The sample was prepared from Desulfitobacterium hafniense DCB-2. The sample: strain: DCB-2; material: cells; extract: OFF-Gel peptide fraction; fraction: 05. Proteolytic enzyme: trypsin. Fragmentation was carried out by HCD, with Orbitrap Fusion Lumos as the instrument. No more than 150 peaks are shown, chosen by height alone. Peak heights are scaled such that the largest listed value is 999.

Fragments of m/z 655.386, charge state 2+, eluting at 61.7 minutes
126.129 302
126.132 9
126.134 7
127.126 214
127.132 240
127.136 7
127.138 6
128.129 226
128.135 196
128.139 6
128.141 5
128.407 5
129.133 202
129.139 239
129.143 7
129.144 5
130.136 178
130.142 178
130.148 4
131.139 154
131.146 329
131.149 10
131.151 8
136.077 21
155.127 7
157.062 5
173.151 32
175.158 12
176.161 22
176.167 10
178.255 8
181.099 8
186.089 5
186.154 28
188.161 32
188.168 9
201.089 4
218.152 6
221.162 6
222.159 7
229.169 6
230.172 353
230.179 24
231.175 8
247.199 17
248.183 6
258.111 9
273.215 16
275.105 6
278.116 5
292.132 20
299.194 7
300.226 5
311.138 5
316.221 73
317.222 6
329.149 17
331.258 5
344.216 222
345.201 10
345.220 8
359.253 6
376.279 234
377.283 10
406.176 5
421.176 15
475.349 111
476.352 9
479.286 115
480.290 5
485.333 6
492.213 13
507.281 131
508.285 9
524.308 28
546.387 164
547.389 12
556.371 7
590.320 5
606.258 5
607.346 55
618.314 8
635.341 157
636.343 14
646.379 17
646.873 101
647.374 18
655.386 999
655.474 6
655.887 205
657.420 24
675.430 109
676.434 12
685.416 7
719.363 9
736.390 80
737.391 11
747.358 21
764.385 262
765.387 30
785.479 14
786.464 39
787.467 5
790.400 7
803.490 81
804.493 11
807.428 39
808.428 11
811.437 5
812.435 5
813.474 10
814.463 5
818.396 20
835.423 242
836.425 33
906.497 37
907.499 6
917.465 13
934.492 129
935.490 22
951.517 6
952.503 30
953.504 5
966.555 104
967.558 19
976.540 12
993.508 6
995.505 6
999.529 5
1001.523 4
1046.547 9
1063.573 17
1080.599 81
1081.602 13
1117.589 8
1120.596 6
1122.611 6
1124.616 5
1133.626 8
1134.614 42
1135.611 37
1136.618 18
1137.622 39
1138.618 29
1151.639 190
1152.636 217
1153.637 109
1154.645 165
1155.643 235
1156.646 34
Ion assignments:
ion	m/z
reporter ion	126.129
reporter ion	126.132
reporter ion	126.134
reporter ion	127.126
reporter ion	127.132
reporter ion	127.136
reporter ion	127.138
reporter ion	128.129
reporter ion	128.135
reporter ion	128.139
reporter ion	128.141
reporter ion	129.133
reporter ion	129.139
reporter ion	129.143
reporter ion	129.144
reporter ion	130.136
reporter ion	130.142
reporter ion	130.148
reporter ion	131.139
reporter ion	131.146
reporter ion	131.149
reporter ion	131.151
imm Y	136.077
internal EA	201.089
whole tag	230.172
whole tag+i	231.175
internal QE	258.111
internal YQ	292.132
internal QEA-H2O	311.138
a1	316.221
a1+i	317.222
internal QEA	329.149
b1	344.216
b1+i	345.220
y1-NH3	359.253
y1	376.279
y1+i	377.283
internal YQE	421.176
y2	475.349
y2+i	476.352
a2	479.286
a2+i	480.290
internal YQEA	492.213
b2	507.281
b2+i	508.285
y3	546.387
y3+i	547.389
a3	607.346
b3-NH3	618.314
b3	635.341
b3+i	636.343
parent-H2O^2	646.379
parent-NH3^2	646.873
parent-NH3^2+i	647.374
parent^2	655.386
parent^2+i	655.887
y4-H2O	657.420
y4	675.430
y4+i	676.434
a4	736.390
a4+i	737.391
b4-NH3	747.358
b4	764.385
b4+i	765.387
y5-H2O	785.479
y5-NH3	786.464
y5-NH3+i	787.467
y5	803.490
y5+i	804.493
a5	807.428
a5+i	808.428
b5-NH3	818.396
b5	835.423
b5+i	836.425
a6	906.497
a6+i	907.499
b6-NH3	917.465
b6	934.492
b6+i	935.490
y6	966.555
y6+i	967.558
Putative peptide: (tmt)-NYQEAVK(tmt)
Match confidence: near certain, 99%
Modifications: a TMT 6/10/11-plex tag on the N-terminus and a TMT 6/10/11-plex tag on K7; Calculated monoisotopic mass: 1308.7443 Da; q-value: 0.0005; From protein: Large ribosomal subunit protein uL1 (rplA, B8G1V1); Residues: 7-13; Species: Desulfitobacterium hafniense